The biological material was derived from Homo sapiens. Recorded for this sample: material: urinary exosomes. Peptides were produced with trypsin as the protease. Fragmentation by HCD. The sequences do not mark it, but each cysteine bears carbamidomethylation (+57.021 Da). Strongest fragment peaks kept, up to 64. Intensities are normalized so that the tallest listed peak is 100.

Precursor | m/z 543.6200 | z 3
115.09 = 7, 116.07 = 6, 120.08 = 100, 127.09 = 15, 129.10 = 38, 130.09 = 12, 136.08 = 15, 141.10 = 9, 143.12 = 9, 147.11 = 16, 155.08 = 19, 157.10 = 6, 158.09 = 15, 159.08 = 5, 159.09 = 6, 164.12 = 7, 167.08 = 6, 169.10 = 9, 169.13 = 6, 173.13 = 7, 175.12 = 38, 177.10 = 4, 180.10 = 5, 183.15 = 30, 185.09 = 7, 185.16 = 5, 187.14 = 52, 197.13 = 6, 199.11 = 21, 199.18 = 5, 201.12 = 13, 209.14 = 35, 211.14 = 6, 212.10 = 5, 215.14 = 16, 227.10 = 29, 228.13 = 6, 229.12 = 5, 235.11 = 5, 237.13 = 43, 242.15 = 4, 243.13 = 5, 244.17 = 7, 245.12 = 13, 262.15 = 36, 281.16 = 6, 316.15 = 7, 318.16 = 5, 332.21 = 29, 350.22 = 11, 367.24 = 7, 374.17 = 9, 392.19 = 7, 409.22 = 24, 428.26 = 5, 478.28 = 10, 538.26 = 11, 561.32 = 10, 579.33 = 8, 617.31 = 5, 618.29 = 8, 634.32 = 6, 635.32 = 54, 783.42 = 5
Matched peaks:
y1	175.12
y2	262.15
y3	409.22
y4	538.26
y5	635.32
y5 2+	318.16
b2	237.13
b3	350.22
b4	478.28
b5	579.33
b7	783.42
y1-NH3	158.09
y2-NH3	245.12
y3-NH3	392.19
y5-H2O	617.31
y5-NH3	618.29
b3-H2O	332.21
b5-H2O	561.32
b5-H2O 2+	281.16
a2	209.14
int GP-CO	127.09
int GP	155.08
int PI-CO	183.15
int PE-CO	199.11
int PI	211.14
int PE	227.10
int FS	235.11
int LQ	242.15
int PEF	374.17
imm. F	120.08
Matches:
1. HVLQTFGPIPEFSR as its M+1 isotope (0.90)
Modifications: none; Chemical formula: C76H114N20O20; Matched intensity: 65%; Bond coverage: 10 of 13; Protein match: Lambda-crystallin homolog (CRYL1, Q9Y2S2); Protein's organism: Homo sapiens; Residues whose order the peaks leave open: H1-V2, F6-G7, P8-I9